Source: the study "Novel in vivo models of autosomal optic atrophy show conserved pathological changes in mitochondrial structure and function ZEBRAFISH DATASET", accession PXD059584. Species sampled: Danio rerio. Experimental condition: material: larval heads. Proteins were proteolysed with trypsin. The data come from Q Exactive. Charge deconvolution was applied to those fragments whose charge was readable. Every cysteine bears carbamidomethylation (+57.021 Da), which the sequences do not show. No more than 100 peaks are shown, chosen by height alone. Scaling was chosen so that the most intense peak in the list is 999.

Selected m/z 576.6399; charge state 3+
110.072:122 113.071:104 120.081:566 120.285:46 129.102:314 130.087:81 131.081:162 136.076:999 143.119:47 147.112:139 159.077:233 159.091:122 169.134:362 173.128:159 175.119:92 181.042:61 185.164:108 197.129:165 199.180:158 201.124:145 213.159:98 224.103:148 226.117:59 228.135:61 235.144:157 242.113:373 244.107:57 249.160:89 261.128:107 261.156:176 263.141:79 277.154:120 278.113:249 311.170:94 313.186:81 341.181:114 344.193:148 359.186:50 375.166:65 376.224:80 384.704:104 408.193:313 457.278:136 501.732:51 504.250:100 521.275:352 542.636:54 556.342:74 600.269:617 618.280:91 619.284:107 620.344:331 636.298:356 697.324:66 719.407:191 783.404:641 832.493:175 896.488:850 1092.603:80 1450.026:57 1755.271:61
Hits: {"ASTVYNPVIYVLM[Oxidation]NK": 0.99}
Modified residues: oxidation on M13
Calculated monoisotopic mass: 1726.8964 Da
Error: +0.9 ppm
Share of listed intensity explained: 75%
Backbone bonds with an ion: 10 of 14
Species: Danio rerio
Neutral mass: 1726.898 Da
Fragment assignments: 147.112 (y1 +K); 261.156 (y2 +N); 131.081 (y2++); 408.193 (y3 +M[Oxidation]); 521.275 (y4 +L); 620.344 (y5 +V); 783.404 (y6 +Y); 896.488 (y7 +I); 1092.603 (y9 +PV); 159.077 (b2 +AS); 359.186 (b4 +TV); 636.298 (b6 +YN); 129.102 (y1-H2O); 130.087 (y1-NH3); 344.193 (y3-CH4SO); 457.278 (y4-CH4SO); 556.342 (y5-CH4SO); 719.407 (y6-CH4SO); 832.493 (y7-CH4SO); 242.113 (b3-H2O); 341.181 (b4-H2O); 504.250 (b5-H2O); 618.280 (b6-H2O); 169.134 (int(PV-CO)); 173.128 (int(TV-CO)); 185.164 (int(VI-CO)); 197.129 (int(PV)); 201.124 (int(TV)); 213.159 (int(VI)); 235.144 (int(VY-CO)); 249.160 (int(IY-CO)); 261.128 (int(LM[Oxidation])); 263.141 (int(VY)); 277.154 (int(IY)); 278.113 (int(YN)); 311.170 (int(NPV)); 375.166 (int(YNP)); 376.224 (int(VIY)); 136.076 (immonium Y)